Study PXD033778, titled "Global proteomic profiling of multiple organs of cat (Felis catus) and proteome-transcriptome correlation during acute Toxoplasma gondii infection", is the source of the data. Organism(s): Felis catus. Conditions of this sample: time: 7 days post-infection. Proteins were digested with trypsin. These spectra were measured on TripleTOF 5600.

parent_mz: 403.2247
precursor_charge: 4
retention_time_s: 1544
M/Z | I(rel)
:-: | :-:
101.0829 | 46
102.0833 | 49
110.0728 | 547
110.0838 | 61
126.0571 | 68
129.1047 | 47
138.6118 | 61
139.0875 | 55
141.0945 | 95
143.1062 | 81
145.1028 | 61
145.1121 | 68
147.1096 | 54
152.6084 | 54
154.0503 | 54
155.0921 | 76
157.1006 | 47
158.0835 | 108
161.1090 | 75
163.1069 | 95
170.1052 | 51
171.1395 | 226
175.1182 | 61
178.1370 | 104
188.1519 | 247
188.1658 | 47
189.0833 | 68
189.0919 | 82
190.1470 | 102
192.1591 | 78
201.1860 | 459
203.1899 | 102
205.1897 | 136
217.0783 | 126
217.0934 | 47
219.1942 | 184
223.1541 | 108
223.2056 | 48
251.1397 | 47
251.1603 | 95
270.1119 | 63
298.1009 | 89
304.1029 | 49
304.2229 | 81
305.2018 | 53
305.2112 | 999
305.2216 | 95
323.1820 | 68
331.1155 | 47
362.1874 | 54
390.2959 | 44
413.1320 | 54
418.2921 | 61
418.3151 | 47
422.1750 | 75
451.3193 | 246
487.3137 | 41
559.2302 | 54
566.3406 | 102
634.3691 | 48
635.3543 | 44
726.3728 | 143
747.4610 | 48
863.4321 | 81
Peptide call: (+304.21)-LSELHC(+57.02)DK(+304.21)
Confidence: secure
PTMs: an iTRAQ 8-plex tag on the N-terminus, carbamidomethylation on C6 and an iTRAQ 8-plex tag on K8
Theoretical neutral mass: 1608.8755 Da
Precursor error: -3.6 ppm
Explained intensity: 34%
Bond coverage: 6 of 7
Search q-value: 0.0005
Observed mass: 1608.870 Da
Peak labels: 451.3193 y1 | 566.3406 y2 | 726.3728 y3 | 863.4321 y4 | 418.2921 b1 | 634.3691 b3 | 747.4610 b4 | 487.3137 b2-18 | 390.2959 a1 | 110.0728 immonium H | 305.2112 cleaved tag